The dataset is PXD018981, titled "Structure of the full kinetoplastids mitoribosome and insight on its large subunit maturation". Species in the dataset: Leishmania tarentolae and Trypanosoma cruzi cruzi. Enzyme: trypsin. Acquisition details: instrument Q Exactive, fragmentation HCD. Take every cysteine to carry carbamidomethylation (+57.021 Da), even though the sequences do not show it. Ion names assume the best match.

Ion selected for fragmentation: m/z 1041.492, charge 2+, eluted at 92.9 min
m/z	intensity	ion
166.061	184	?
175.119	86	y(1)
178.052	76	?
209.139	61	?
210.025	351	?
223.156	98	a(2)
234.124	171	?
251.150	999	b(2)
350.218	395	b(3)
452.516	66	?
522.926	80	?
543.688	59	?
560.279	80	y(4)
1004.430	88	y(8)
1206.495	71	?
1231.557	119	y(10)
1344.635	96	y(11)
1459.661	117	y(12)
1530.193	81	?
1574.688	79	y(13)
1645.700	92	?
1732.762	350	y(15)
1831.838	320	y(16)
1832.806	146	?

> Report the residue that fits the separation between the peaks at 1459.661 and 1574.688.
Observed 115.027, residue mass 115.027, matched to aspartate (D).

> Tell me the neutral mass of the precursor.
It comes to 2080.969 Da, via (m/z − 1.00728) × 2.

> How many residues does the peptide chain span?
18 residues long.

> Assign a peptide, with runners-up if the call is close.
LHVSADDINLDEAEQQER
Reliability: near certain